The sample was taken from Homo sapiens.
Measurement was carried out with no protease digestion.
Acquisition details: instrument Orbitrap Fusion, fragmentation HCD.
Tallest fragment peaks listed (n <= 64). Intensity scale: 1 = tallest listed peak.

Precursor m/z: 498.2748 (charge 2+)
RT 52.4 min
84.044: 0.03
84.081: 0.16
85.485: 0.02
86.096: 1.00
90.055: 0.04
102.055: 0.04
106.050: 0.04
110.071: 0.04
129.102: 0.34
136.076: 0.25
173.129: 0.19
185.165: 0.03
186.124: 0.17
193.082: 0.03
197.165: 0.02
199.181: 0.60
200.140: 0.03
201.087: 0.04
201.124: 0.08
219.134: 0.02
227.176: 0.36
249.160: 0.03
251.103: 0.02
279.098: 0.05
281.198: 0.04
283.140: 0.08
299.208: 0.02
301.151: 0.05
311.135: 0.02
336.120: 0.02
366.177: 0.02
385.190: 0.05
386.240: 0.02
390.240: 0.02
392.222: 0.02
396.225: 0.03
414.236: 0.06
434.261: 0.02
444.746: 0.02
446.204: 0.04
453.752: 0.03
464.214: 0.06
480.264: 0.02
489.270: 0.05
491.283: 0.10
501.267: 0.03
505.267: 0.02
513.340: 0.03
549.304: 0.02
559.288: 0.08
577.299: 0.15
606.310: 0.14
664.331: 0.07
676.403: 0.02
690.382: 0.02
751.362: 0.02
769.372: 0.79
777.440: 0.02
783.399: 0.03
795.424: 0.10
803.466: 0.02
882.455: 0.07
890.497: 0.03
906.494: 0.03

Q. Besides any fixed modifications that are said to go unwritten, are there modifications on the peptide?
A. Negative.

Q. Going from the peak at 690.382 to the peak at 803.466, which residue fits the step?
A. For a gap of 113.084, the match is leucine or isoleucine (L/I), with residue mass 113.084.

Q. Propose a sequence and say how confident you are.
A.
#1 LLYDGKLSS: 99%

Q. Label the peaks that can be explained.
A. 106.050 [y1]; 193.082 [y2]; 434.261 [y4]; 491.283 [y5]; 606.310 [y6]; 769.372 [y7]; 385.190 [y7++]; 882.455 [y8]; 227.176 [b2]; 390.240 [b3]; 505.267 [b4]; 690.382 [b6]; 803.466 [b7]; 890.497 [b8]; 751.362 [y7-H2O]; 199.181 [a2]; 489.270 [p-H2O++]; 186.124 [internal GK]; 251.103 [internal YD-CO]; 279.098 [internal YD]; 299.208 [internal GKL]; 301.151 [internal DGK]; 336.120 [internal YDG]; 386.240 [internal GKLS]; 414.236 [internal DGKL]; 464.214 [internal YDGK]; 84.081 [immonium K-NH3]; 86.096 [immonium L/I]; 136.076 [immonium Y]
Another precursor seems to contribute: SLAKIYTEA, charge 2, m/z 498.27; its peaks: 90.055 [y1]; 201.124 [b2]; 513.340 [b5]; 676.403 [b6]; 795.424 [y7]; 906.494 [b8]